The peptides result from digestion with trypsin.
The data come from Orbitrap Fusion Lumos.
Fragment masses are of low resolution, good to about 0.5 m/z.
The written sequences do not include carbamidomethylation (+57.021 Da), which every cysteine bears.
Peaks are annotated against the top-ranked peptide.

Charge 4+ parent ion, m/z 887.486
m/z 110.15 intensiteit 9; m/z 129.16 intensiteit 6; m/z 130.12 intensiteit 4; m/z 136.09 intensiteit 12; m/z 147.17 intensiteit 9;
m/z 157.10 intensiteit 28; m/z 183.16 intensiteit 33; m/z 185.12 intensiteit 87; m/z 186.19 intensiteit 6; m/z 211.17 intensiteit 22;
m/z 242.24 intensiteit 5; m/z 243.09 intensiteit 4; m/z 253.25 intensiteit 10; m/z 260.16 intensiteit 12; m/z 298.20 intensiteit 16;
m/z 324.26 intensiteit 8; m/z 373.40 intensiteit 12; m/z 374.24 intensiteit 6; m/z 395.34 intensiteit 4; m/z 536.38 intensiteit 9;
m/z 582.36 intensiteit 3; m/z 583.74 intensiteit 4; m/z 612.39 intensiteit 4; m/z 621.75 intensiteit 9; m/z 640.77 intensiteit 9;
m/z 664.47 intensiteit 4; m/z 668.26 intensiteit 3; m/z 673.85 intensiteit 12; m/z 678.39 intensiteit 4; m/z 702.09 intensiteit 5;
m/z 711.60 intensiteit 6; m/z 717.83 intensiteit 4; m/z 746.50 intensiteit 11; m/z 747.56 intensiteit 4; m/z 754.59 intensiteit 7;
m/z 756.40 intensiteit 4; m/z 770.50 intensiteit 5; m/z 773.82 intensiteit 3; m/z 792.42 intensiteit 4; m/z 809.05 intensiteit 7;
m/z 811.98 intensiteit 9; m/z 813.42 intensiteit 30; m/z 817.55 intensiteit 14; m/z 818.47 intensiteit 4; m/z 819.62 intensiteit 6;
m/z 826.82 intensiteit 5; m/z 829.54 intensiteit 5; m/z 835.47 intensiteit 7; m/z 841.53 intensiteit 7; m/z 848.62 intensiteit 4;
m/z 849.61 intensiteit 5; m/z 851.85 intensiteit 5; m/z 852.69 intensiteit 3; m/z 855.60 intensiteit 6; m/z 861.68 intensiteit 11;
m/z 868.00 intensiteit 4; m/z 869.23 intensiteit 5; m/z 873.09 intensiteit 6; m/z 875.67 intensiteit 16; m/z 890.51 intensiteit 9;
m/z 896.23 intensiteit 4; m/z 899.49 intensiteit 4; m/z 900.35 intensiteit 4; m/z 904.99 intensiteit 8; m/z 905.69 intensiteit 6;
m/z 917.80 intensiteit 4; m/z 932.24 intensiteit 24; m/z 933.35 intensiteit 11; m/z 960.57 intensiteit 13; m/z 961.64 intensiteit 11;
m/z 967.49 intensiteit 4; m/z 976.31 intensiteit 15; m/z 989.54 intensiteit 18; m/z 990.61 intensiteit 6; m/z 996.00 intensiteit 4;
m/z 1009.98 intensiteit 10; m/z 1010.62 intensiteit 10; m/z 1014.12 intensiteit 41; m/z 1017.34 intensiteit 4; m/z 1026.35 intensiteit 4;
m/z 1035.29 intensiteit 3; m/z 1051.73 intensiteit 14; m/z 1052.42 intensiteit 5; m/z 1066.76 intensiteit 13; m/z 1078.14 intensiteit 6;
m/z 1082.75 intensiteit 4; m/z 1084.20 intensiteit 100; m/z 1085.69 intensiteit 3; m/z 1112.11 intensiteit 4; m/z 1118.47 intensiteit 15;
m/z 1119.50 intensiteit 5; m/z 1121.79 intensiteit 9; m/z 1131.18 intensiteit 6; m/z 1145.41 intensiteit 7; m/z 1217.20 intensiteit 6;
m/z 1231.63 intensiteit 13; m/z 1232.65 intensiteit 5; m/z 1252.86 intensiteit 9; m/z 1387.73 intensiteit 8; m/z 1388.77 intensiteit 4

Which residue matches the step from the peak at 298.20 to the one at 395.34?
Here the gap is 97.14, a match for proline (P) with its residue mass of 97.05.

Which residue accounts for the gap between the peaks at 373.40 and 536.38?
Observed difference: 162.98. Matching residue: tyrosine (Y). Residue mass: 163.06.

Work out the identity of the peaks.
y1 +K 147.17
y2 +L 260.16
y3 +L 373.40
y4 +Y 536.38
y6 +PI 746.50
y7 +A 817.55
y9 +GD 989.54
y10 +E 1118.47
y11 +L 1231.63
y13 +GV 1387.73
y16++ +CHL 899.49
y19++ +GLT 1035.29
y20++ +T 1085.69
y26+++ 976.31
y27+++ +L 1014.12
y28+++ +I 1051.73
y29+++ +P 1084.20
y30+++ +L 1121.79
b2 +IA 185.12
b3 +L 298.20
b4 +P 395.34
b16++ 875.67
a2 157.10
y16-H2O++ or y24+++ 890.51
immonium H 110.15
immonium Y 136.09
y6 isotope 747.56
y7 isotope 818.47
y9 isotope 990.61
y10 isotope 1119.50
y11 isotope 1232.65
y13 isotope 1388.77

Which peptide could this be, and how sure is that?
IALPILEEIRDNTGLTCHLGVLEGDAPIYLLK
ID confidence: very strong

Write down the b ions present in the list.
b2, b3, b4 and b16.